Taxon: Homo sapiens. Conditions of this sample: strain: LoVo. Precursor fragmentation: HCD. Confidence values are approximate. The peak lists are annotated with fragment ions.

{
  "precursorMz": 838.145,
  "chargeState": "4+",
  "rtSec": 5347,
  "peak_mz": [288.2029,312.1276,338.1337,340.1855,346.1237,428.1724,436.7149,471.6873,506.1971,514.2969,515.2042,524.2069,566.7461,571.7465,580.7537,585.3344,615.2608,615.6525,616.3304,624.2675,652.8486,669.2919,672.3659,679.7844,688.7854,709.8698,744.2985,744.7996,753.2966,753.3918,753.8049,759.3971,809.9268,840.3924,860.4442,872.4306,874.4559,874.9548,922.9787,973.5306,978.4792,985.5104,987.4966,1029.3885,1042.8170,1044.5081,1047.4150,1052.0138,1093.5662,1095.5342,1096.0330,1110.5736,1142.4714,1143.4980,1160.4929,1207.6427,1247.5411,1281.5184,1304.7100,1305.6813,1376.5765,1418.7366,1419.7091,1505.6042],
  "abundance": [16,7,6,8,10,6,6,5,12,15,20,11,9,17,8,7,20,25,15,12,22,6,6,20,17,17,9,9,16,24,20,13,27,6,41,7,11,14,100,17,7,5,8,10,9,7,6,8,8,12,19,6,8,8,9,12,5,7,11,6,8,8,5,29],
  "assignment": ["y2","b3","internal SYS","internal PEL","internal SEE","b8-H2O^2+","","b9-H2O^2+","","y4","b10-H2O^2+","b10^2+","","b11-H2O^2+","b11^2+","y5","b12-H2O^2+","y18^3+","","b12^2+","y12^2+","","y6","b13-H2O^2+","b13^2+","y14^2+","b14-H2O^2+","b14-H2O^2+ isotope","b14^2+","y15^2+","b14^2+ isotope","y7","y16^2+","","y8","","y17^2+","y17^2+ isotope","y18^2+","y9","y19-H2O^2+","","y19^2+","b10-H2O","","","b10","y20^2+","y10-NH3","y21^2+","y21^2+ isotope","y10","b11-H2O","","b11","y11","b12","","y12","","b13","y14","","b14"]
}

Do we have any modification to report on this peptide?
No.

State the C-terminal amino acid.
R (arginine).

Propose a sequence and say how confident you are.
SHSYSHSSSSLSEEPELSGGPPHITSSAPELR, 0.99

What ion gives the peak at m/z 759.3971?
The ion y7 gives the peak at m/z 759.3971; it corresponds to the last 7 residues (SSAPELR), charge 1+.